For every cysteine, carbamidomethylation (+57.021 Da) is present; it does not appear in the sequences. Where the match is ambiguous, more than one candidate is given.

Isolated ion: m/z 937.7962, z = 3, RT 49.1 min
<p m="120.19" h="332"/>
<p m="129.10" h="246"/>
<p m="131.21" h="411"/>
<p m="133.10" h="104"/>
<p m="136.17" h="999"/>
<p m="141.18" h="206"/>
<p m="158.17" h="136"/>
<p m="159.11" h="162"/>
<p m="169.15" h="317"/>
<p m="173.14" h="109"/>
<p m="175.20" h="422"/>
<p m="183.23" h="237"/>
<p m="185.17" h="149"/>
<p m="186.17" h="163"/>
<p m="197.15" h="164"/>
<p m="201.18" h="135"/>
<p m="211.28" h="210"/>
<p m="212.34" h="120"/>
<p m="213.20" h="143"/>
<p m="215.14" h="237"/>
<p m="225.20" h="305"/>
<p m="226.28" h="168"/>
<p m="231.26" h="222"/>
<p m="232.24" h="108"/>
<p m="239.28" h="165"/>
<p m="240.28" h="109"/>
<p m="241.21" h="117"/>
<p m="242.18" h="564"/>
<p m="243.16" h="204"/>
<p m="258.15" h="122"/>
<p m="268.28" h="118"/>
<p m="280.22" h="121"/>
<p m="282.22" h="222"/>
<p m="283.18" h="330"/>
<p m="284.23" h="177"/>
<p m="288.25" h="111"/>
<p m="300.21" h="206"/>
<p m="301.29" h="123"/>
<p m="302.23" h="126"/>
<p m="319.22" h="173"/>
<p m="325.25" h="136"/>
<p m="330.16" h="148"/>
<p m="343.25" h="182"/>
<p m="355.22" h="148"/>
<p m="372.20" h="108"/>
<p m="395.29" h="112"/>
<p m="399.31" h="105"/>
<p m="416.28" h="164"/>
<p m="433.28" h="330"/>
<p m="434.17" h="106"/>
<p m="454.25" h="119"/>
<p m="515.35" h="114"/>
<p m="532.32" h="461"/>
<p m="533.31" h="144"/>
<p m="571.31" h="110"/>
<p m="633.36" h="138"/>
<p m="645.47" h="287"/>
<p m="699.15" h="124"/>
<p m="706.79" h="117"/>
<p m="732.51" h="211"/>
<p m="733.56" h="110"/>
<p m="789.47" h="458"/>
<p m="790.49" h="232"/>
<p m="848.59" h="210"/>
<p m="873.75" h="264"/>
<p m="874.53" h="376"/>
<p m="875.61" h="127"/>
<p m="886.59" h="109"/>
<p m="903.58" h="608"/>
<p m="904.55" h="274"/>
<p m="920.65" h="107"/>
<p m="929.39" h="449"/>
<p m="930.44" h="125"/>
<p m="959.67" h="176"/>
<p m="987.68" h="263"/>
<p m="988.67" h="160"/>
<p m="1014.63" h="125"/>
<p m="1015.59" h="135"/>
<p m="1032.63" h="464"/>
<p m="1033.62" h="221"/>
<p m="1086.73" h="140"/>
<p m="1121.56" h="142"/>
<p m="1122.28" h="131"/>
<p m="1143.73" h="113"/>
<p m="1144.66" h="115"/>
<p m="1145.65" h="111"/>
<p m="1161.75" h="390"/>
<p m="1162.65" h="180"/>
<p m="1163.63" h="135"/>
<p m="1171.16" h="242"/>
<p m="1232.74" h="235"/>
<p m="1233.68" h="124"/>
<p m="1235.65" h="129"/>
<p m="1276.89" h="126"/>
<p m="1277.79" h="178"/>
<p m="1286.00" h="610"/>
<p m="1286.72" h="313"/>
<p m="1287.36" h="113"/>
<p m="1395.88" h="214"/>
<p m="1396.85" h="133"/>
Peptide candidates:
#1 IQTEVFRLPSTCFAEENGSIVNSGR: 99%
Modifications: only the fixed ones | Calculated mass: 2810.3657 Da | Precursor mass error: +0.4 ppm | Share of listed intensity explained: 46% | Bond coverage: 17 of 24 | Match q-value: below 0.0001 | Protein match: Formate dehydrogenase-O major subunit (fdoG, P32176) | Taxon: Escherichia coli | Precursor neutral mass: 2810.367 Da | Residues the ladder does not order: I1-Q2, E4-V5, F6-R7, P9-F13
Ions assigned:
ion	m/z
imm F	120.19
y1-NH3	158.17
y1	175.20
y2-NH3	215.14
b2-NH3	225.20
y2	232.24
b2	242.18
y3-NH3	302.23
y3	319.22
b3-H2O	325.25
b3	343.25
y8++	395.29
y4-NH3	416.28
y4	433.28
y4 isotope	434.17
y5-NH3	515.35
y5	532.32
y5 isotope	533.31
b5	571.31
y6	645.47
y7	732.51
y7 isotope	733.56
y8	789.47
b7	874.53
b7 isotope	875.61
y9	903.58
y9 isotope	904.55
a8	959.67
b8	987.68
b8 isotope	988.67
y10-NH3	1015.59
y10	1032.63
y10 isotope	1033.62
y11	1161.75
y11 isotope	1162.65
y12	1232.74
y12 isotope	1233.68
y23++	1286.00

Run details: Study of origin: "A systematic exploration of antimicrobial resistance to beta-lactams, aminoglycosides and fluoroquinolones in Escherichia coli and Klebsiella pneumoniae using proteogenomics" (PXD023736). The specimen is from Escherichia coli. Sample details: material: cell pellet; medium: Mueller-Hinton II broth; time: overnight culture. Proteolysis was carried out with trypsin. Fragmentation: HCD; instrument: Orbitrap Fusion Lumos. Fragment masses are of low resolution, good to about 0.5 m/z.